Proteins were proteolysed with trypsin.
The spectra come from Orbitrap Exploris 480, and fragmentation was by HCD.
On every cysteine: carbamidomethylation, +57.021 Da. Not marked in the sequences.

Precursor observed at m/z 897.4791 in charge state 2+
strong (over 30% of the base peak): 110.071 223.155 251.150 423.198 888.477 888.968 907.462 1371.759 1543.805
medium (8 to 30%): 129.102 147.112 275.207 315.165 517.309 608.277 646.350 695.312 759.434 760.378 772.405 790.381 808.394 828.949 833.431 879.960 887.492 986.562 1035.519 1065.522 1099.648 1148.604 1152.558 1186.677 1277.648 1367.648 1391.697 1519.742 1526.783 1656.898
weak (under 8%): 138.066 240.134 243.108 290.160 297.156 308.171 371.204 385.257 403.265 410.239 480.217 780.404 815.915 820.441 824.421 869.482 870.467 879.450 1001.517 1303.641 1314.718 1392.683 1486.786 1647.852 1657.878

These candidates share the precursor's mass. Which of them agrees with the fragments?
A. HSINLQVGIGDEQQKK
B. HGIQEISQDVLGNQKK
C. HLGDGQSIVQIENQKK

Answer: C (HLGDGQSIVQIENQKK).

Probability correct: 0.99
Interpreted peaks:
- Imm-H, 110.07
- y1-H2O, 129.10
- y1, 147.11
- a2, 223.16
- internal NQ, 243.11
- b2, 251.15
- y2, 275.21
- b3-H2O, 290.16
- b3, 308.17
- internal NQK, 371.20
- y3-H2O, 385.26
- y3, 403.27
- b4, 423.20
- b5, 480.22
- y4, 517.31
- b6, 608.28
- y5, 646.35
- b7, 695.31
- y6, 759.43
- b14 2+, 760.38
- y14 2+, 772.41
- a8, 780.40
- b8-H2O, 790.38
- b8, 808.39
- b15-NH3 2+, 815.92
- y15-NH3 2+, 820.44
- b15 2+, 824.42
- y15 2+, 828.95
- y7-H2O, 869.48
- y7-NH3, 870.47
- y7, 887.49
- precursor-H2O 2+, 888.48
- precursor-NH3 2+, 888.97
- b9, 907.46
- y8, 986.56
- b10, 1035.52
- y9, 1099.65
- b11, 1148.60
- y10, 1186.68
- b12, 1277.65
- y12, 1371.76
- b13, 1391.70
- y13, 1486.79
- b14, 1519.74
- y14-NH3, 1526.78
- y14, 1543.81
- b15, 1647.85
- y15, 1656.90
Probably co-isolated: VNTISQSPTM(ox)TTAGSGVK (2+, m/z 897.94): b3 315.17, y11 1065.52, y12 1152.56, y14 1367.65